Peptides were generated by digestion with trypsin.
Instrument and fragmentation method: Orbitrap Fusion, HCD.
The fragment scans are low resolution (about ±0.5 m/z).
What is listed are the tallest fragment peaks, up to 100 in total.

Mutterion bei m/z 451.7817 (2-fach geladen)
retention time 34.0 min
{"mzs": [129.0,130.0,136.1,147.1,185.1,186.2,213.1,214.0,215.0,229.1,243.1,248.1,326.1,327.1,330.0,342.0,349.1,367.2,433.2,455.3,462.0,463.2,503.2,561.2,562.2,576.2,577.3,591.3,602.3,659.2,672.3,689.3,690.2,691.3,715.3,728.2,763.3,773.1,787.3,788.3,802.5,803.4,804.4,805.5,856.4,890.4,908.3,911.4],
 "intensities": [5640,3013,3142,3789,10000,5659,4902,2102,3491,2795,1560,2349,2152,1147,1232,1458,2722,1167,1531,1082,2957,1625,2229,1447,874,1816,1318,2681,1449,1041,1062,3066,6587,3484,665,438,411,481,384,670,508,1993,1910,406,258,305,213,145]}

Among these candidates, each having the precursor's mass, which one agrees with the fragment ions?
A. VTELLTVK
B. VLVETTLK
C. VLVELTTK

Answer: C (VLVELTTK).

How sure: 99%
Annotated peaks:
* 147.1 = y1
* 248.1 = y2
* 349.1 = y3
* 591.3 = y5
* 690.2 = y6
* 803.4 = y7
* 213.1 = b2
* 129.0 = y1-H2O
* 672.3 = y6-H2O
* 185.1 = a2
* 691.3 = y6 isotope